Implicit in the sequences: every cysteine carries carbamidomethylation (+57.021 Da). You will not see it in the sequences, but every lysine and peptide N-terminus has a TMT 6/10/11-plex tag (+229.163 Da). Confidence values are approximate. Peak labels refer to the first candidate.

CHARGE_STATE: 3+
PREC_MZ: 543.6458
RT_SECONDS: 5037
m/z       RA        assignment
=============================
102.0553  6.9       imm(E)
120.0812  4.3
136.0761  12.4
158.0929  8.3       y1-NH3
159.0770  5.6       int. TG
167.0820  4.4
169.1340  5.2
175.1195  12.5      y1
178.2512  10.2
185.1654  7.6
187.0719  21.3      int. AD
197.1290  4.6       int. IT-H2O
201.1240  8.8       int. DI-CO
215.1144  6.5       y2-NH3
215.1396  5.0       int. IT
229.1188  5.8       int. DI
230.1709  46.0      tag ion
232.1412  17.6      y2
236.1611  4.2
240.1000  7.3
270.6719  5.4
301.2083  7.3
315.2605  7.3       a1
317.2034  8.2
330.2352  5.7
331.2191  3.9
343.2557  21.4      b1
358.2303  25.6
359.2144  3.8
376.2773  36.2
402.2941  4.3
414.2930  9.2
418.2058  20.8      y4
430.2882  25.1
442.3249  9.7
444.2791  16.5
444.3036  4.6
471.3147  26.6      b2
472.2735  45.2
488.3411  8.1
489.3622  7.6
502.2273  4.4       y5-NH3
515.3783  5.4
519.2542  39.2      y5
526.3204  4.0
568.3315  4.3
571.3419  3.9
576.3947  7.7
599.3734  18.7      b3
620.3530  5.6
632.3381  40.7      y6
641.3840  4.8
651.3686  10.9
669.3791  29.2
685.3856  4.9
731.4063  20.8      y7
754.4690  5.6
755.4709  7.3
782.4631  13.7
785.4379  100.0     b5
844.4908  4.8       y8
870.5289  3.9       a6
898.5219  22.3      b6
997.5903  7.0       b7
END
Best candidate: LQQADIVITGEGR
Assignment confidence: 99%
Also possible: none found
Modifications: only the fixed ones | Calculated mass: 1627.9096 Da | Matched intensity: 56% | Bonds covered: 10 of 12 | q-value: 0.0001 | Protein: Glycerate kinase (Dhaf_3291, B8G2F9) | Location: 281-293 | Organism: Desulfitobacterium hafniense | Residues whose order the peaks leave open: A4-D5, G10-E11

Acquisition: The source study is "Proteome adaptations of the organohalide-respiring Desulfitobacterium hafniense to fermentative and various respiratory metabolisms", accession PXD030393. The sample analysed here came from Desulfitobacterium hafniense DCB-2. Sample details: strain: DCB-2; material: cells; extract: OFF-Gel peptide fraction; fraction: 01. The proteins had been digested by trypsin. For these measurements the instrument was Orbitrap Fusion Lumos and fragmentation was done by HCD.